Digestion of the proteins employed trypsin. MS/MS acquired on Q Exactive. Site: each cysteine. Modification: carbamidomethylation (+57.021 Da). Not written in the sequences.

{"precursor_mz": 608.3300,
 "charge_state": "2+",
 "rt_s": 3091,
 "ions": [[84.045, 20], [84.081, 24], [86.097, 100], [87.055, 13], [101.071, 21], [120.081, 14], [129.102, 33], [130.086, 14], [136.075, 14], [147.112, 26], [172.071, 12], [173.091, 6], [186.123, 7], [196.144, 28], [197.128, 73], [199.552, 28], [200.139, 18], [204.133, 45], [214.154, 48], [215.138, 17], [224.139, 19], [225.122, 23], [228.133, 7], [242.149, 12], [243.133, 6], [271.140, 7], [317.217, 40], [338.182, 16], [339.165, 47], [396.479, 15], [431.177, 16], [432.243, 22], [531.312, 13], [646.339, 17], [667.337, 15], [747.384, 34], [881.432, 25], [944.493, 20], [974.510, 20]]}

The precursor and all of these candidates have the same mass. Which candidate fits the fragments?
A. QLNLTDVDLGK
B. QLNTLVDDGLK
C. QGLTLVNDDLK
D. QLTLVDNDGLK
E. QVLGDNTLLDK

QLNLTDVDLGK, listed as A. Compare the matched b and y ions: 9 for A, 6 for B, 1 for C, 5 for D and 2 for E.

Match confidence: 0.99
Ion assignments:
147.112 → y1
204.133 → y2
317.217 → y3
432.243 → y4
531.312 → y5
646.339 → y6
747.384 → y7
974.510 → y9
242.149 → b2
129.102 → y1-H2O
130.086 → y1-NH3
186.123 → y2-H2O
224.139 → b2-H2O
225.122 → b2-NH3
338.182 → b3-H2O
339.165 → b3-NH3
667.337 → b6-H2O
881.432 → b8-H2O
101.071 → a1
214.154 → a2
197.128 → int(LT-H2O)
200.139 → int(LN-CO)
215.138 → int(LT)
228.133 → int(LN)
431.177 → int(TDVD)
84.045 → immonium Q-NH3
84.081 → immonium K-NH3
86.097 → immonium L/I
87.055 → immonium N